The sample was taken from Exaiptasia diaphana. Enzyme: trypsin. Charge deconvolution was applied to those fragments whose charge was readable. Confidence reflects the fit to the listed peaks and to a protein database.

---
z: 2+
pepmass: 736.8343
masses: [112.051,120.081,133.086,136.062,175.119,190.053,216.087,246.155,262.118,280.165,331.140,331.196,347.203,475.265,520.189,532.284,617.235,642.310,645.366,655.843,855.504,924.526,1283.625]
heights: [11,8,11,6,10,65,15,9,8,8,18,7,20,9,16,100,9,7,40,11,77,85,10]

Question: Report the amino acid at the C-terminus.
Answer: Arginine (R).

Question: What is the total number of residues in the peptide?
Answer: It contains 12 residues.

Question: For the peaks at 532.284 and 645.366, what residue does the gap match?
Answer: Difference 113.082, in line with leucine or isoleucine (L/I) (residue mass 113.084).

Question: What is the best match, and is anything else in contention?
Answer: {"(ac)-M(ox)FNS(ph)PLLGQTAR": "very high"}

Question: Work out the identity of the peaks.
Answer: 532.284 [y5], 924.526 [y9-H3PO4], 855.504 [y8], 190.053 [b1], 645.366 [y6], 347.203 [y3], 520.189 [b4-H3PO4], 175.119 [y1], 1283.625 [y11], 475.265 [y4], 246.155 [y2], 617.235 [b5-H3PO4], 120.081 [imm. F], 262.118 [int(FN)], 642.310 [y11++]

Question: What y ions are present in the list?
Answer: y1, y2, y3, y4, y5, y6, y8 and y11.